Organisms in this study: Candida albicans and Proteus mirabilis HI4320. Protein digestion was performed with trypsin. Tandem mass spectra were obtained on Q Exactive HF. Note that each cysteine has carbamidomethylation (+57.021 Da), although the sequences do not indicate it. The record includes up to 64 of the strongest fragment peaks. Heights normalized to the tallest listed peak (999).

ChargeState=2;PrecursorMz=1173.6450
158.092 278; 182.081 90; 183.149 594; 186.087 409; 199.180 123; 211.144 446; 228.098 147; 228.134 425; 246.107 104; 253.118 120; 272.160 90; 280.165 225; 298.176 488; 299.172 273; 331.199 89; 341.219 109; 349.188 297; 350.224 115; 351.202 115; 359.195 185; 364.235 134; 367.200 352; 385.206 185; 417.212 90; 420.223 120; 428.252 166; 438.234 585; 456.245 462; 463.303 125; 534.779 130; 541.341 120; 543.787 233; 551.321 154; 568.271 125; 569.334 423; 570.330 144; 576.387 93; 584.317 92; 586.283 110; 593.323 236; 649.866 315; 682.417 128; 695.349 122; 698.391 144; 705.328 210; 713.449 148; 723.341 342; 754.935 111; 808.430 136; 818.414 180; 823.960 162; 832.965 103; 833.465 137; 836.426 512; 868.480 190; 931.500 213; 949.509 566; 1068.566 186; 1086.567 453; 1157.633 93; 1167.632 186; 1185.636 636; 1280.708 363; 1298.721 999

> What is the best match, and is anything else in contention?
{"ETGANLHLIHVLPISSAIINAY": 0.99}

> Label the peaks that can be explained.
{"int(AN-CO)": 158.092, "y1": 182.081, "int(LP-CO)": 183.149, "int(AN)": 186.087, "int(LP)": 211.144, "int(SSA-H2O)": 228.098, "int(NL)": 228.134, "int(SSA)": 246.107, "y2": 253.118, "int(SAI)": 272.160, "int(PIS-H2O)": 280.165, "int(PIS)": 298.176, "int(ANL)": 299.172, "int(IIN)": 341.219, "int(ISSA)": 359.195, "int(LHL)": 364.235, "int(PISS)": 385.206, "int(PISSA)": 456.245, "int(LIHV)": 463.303, "b6-H2O": 568.271, "b11-H2O^2": 584.317, "b6": 586.283, "b12^2": 649.866, "a7": 695.349, "b13^2": 698.391, "b7-H2O": 705.328, "b7": 723.341, "b14^2": 754.935, "a8": 808.430, "b8-H2O": 818.414, "b16-H2O^2": 832.965, "b16-H2O^2 M+1": 833.465, "b8": 836.426, "b17-H2O^2": 868.480, "b9-H2O": 931.500, "b9": 949.509, "b10-H2O": 1068.566, "b10": 1086.567, "b11-H2O": 1167.632, "b11": 1185.636, "b12-H2O": 1280.708, "b12": 1298.721}

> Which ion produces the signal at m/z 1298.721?
The peak at m/z 1298.721 is the ion b12, which here means the first 12 residues (ETGANLHLIHVL), charge 1+.

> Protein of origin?
Universal stress protein (uspG2, B4EX86, Proteus mirabilis), residues 30 to 51.